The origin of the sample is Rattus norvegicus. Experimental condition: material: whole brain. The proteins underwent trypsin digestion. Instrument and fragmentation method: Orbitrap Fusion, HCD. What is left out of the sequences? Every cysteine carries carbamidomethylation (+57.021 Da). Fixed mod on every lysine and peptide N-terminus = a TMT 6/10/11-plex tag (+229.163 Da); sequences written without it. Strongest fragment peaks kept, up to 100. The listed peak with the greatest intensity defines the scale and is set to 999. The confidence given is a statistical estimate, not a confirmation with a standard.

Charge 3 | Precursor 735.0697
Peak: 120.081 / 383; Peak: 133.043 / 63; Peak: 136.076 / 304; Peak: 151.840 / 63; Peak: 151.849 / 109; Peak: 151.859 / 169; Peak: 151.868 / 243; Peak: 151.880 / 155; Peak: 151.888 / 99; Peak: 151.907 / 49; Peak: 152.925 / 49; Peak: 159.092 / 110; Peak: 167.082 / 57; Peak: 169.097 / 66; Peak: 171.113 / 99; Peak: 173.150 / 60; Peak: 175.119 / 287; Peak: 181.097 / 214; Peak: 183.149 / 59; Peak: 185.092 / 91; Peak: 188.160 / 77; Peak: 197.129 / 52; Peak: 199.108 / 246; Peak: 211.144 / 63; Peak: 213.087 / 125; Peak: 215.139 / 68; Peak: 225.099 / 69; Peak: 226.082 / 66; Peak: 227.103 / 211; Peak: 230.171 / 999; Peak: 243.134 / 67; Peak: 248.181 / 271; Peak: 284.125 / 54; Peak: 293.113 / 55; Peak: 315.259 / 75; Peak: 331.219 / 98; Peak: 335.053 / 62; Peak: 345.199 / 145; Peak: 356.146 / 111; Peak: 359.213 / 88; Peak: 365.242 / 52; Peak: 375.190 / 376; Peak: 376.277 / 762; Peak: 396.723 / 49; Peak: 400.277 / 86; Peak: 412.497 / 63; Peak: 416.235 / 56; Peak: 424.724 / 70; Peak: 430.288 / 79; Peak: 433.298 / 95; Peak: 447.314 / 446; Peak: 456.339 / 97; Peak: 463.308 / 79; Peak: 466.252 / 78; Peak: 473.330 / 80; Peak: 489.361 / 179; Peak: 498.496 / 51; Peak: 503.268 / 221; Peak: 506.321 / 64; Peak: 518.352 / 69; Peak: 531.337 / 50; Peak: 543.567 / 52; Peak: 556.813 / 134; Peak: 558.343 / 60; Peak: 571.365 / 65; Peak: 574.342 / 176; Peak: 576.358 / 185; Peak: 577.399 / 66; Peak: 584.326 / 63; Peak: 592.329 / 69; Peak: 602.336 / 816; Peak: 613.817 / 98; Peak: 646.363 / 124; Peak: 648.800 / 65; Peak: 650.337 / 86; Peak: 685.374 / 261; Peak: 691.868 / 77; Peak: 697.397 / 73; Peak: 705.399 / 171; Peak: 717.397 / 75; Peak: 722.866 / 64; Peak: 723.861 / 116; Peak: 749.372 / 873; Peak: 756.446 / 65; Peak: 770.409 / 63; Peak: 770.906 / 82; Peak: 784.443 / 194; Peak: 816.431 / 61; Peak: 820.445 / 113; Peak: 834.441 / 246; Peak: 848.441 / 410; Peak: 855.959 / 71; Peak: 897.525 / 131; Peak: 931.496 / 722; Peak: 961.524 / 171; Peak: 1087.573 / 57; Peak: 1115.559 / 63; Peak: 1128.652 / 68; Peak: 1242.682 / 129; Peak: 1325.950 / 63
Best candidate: GESVM[+15.9949]VLPTLPEEEAK, 0.99
Modifications: oxidation on M5
Precursor mass error: +0.6 ppm
Backbone bonds with an ion: 12 of 15
From protein: Peroxiredoxin-6 (Prdx6, O35244)
Location: 184-199
Observed mass: 2202.187 Da
Order not shown by the fragments: G1-E2, P8-L10
Explained peaks:
* 230.171 = whole tag
* 356.146 = internal PEE
* 376.277 = y_1
* 416.235 = b_2
* 430.288 = y_2-NH3
* 447.314 = y_2
* 466.252 = y_6(2+)
* 503.268 = b_3
* 558.343 = y_3-H2O
* 574.342 = a_4
* 576.358 = y_3
* 584.326 = b_4-H2O
* 602.336 = b_4
* 685.374 = b_5-CH4SO
* 705.399 = y_4
* 749.372 = b_5
* 784.443 = b_6-CH4SO
* 816.431 = y_5-H2O
* 820.445 = a_6
* 834.441 = y_5
* 848.441 = b_6
* 897.525 = b_7-CH4SO
* 931.496 = y_6
* 961.524 = b_7
* 1242.682 = y_9